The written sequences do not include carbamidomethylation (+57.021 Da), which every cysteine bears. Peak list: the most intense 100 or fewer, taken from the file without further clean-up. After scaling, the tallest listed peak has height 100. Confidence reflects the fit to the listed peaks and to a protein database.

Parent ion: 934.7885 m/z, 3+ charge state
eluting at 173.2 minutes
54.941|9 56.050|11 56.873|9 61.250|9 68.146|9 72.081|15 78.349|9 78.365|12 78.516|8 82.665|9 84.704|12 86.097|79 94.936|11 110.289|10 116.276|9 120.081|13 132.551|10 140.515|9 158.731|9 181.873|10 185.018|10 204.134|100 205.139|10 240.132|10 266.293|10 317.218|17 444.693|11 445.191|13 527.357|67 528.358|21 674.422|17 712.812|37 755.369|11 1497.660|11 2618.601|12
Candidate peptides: {"NGHSPSEAFNETVEEATQSLFPLIGK": "60%"}
Interpreted peaks:
72.081 immonium V
86.097 immonium L/I
120.081 immonium F
204.134 y2+
205.139 y2+ iso1
317.218 y3+
527.357 y5+
528.358 y5+ iso1
674.422 y6+

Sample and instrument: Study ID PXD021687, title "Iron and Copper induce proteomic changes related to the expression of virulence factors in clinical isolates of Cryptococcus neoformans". Species of origin: Cryptococcus neoformans VNI. Experimental condition: strain: clinical isolate 2807 (VNI); material: cytoplasmic protein extract of yeast cells; medium: minimal medium. Cleaved with trypsin. The data come from Q Exactive HF.